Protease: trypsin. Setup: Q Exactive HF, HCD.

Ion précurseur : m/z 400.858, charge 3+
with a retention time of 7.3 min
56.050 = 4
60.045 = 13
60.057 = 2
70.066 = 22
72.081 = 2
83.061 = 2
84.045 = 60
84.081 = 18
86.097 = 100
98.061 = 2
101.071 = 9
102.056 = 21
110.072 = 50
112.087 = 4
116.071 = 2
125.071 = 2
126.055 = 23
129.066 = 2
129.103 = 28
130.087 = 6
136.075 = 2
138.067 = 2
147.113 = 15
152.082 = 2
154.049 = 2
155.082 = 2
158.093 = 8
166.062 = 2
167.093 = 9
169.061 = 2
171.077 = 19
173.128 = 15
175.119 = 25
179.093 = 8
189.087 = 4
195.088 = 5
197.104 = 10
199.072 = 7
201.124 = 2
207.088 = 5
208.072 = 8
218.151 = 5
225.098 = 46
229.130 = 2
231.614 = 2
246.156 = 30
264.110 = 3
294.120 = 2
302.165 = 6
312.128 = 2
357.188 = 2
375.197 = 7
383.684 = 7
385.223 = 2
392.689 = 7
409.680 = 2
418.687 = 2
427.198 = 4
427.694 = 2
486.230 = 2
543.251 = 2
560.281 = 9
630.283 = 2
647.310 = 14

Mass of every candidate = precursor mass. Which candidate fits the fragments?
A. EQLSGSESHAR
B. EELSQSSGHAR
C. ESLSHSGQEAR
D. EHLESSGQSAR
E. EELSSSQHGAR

C (ESLSHSGQEAR). Matched b and y ions: 2 for A, 2 for B, 6 for C, 2 for D and 2 for E.

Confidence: confident
Fragment assignments: 60.045 Imm-S; 84.045 Imm-E-H2O; 86.097 Imm-L/I; 101.071 Imm-Q; 102.056 a1; 110.072 Imm-H; 112.087 Imm-R-NH3; 158.093 y1-NH3; 173.128 internal SL-CO; 175.119 y1; 189.087 a2; 197.104 internal SH-CO; 199.072 b2-H2O; 201.124 internal SL; 207.088 internal SH-H2O; 225.098 internal SH; 229.130 y2-NH3; 246.156 y2; 294.120 internal SHS-H2O; 312.128 internal SHS; 357.188 y3-H2O; 375.197 y3; 383.684 y7-H2O++; 392.689 y7++; 427.198 y8-H2O++; 427.694 y8-NH3++; 486.230 y4-NH3; 543.251 y5-NH3; 560.281 y5; 630.283 y6-NH3; 647.310 y6